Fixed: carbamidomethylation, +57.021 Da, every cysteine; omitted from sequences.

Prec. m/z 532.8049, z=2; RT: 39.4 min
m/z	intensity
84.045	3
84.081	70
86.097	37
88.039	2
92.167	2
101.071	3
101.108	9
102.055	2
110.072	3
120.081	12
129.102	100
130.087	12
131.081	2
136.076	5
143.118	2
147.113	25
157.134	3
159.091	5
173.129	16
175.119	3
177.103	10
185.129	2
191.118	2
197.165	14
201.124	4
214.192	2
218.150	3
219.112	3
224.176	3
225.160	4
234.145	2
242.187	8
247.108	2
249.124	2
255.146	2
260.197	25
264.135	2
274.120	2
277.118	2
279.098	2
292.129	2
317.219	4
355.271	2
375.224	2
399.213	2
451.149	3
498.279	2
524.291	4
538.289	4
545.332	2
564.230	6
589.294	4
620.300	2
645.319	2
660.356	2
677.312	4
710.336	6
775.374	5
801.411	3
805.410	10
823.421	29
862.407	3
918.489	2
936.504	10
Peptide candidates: {"KILGDYDIK": "99%"}
Molecular formula: C49H81N11O15
Calculated mass: 1063.5914 Da
Matched intensity: 71%
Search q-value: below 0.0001
Protein match: Synapsin-2 (Syn2, Q64332)
Taxon: Mus musculus
Neutral mass: 1063.595 Da
Fragment assignments: y1+ = 147.113; y2+ = 260.197; y3+ = 375.224; y4+ = 538.289; y6+ = 710.336; y7+ = 823.421; y8+ = 936.504; b2+ = 242.187; b3+ = 355.271; b7+ = 805.410; b8+ = 918.489; y1-H2O+ = 129.102; y1-NH3+ = 130.087; b2-H2O+ = 224.176; b2-NH3+ = 225.160; a1+ = 101.108; a2+ = 214.192; prec-NH3++ = 524.291; int GDYD = 451.149; imm K-NH3 = 84.081; imm L/I = 86.097; imm D = 88.039; imm Y = 136.076

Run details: Derived from Mus musculus. The study tests a simple gas-curtain device (NanoBlow) that keeps contaminant ions out of the mass spectrometer inlet during nanoLC-MS. A mouse brain tryptic digest was injected repeatedly at two peptide loads to follow contaminant build-up and peptide identifications over many injections. Sample conditions: material: brain tryptic digest; dose: 100 ng peptide injected. Protein digestion was performed with trypsin. Which instrument and fragmentation? Q Exactive and HCD.